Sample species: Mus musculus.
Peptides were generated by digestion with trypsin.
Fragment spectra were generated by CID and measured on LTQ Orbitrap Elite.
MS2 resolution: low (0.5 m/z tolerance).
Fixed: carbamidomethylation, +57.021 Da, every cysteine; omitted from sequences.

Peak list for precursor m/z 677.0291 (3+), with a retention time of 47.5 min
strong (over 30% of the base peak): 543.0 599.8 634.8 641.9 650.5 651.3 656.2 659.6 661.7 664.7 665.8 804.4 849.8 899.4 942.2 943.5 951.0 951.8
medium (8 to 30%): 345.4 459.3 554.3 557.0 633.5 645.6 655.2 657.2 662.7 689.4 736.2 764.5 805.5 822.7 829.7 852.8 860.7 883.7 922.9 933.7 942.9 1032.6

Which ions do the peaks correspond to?
| m/z | ion |
|---|---|
| 345.4 | y5++ |
| 459.3 | y7++ |
| 557.0 | b11++ |
| 645.6 | y11++ |
| 689.4 | y5 |
| 804.4 | y6 |
| 805.5 | y6 13C |
| 822.7 | y14++ |
| 860.7 | b16++ |
| 922.9 | y16++ |
| 942.2 | b17++ |
| 951.0 | y17++ |
| 1032.6 | y8 |

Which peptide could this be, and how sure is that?
KGAEKLLGSLDIDHNQYK
How sure: very strong
Not ruled out: none

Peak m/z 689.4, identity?
The m/z 689.4 peak is y5, meaning the last 5 residues (HNQYK), charge 1+.

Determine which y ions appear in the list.
y5, y6, y7, y8, y11, y14, y16 and y17.

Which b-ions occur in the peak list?
b11, b16 and b17.